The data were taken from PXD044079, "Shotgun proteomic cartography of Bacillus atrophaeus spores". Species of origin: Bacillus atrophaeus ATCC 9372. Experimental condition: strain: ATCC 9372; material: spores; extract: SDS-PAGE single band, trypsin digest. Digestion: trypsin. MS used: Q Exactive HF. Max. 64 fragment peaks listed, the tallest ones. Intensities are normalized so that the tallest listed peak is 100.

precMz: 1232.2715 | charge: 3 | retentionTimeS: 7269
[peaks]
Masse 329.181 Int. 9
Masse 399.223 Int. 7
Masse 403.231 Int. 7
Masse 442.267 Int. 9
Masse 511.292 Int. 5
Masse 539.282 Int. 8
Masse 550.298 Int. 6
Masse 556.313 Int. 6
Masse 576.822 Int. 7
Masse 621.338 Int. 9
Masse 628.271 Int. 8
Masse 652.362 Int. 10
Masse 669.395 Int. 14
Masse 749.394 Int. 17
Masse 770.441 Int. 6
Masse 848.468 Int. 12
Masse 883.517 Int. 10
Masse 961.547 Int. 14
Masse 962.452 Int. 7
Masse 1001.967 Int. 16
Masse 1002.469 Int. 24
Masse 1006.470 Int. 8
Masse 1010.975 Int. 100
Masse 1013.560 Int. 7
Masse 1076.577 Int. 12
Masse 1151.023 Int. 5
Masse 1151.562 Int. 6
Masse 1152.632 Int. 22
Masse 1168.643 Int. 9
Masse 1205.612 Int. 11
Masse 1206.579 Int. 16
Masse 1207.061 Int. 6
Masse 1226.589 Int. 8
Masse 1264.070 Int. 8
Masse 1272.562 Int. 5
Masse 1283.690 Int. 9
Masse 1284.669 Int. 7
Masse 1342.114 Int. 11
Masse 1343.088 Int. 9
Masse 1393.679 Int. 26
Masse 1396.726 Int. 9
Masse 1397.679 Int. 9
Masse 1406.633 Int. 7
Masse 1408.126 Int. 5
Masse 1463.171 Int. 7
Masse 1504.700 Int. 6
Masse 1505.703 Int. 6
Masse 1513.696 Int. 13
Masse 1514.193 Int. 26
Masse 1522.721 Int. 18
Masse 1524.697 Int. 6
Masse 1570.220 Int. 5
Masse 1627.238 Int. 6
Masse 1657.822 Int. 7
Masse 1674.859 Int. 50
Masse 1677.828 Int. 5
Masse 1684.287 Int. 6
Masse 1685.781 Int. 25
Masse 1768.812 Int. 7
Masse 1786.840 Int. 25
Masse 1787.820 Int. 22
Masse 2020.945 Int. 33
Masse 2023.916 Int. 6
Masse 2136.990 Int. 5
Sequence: AKELNLTLEGVDIYDPHTYEGMEDLVQAFVER [very strong]
Modifications: none
Chemical formula: C164H252N40O55S
Monoisotopic mass: 3693.7872 Da
Share of listed intensity explained: 80%
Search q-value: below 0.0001
Source protein: Phosphate acetyltransferase (eutD, A0ABM5M2B2)
Protein positions: 57-88
Precursor neutral mass: 3693.793 Da
Stretches of unproven order: A1-E3, G10-V11, I13-D15, G21-M22, V30-R32
Explained peaks:
| m/z | ion |
|---|---|
| 329.18 | b3 |
| 399.22 | int(LEGV) |
| 403.23 | y3 |
| 442.27 | b4 |
| 539.28 | b5-NH3 |
| 550.30 | y4 |
| 556.31 | b5 |
| 621.34 | y5 |
| 628.27 | int(PHTYE) |
| 652.36 | b6-NH3 |
| 669.40 | b6 |
| 749.39 | y6 |
| 770.44 | b7 |
| 848.47 | y7 |
| 883.52 | b8 |
| 961.55 | y8 |
| 962.45 | y16^2 |
| 1001.97 | y17-H2O^2 |
| 1002.47 | y17-NH3^2 |
| 1010.98 | y17^2 |
| 1076.58 | y9 |
| 1151.56 | b20^2 |
| 1168.64 | b11 |
| 1205.61 | y10 |
| 1206.58 | y20^2 |
| 1226.59 | precursor-NH3^3 |
| 1264.07 | y21^2 |
| 1283.69 | b12 |
| 1342.11 | y23^2 |
| 1393.68 | y12 |
| 1406.63 | y24^2 |
| 1463.17 | y25^2 |
| 1504.70 | y13-H2O |
| 1505.70 | y13-NH3 |
| 1513.70 | y26^2 |
| 1514.19 | y26^2 isotope |
| 1522.72 | y13 |
| 1570.22 | y27^2 |
| 1657.82 | b15-NH3 |
| 1674.86 | b15 |
| 1685.78 | y14 |
| 1768.81 | y15-H2O |
| 1786.84 | y15 |
| 2020.95 | y17 |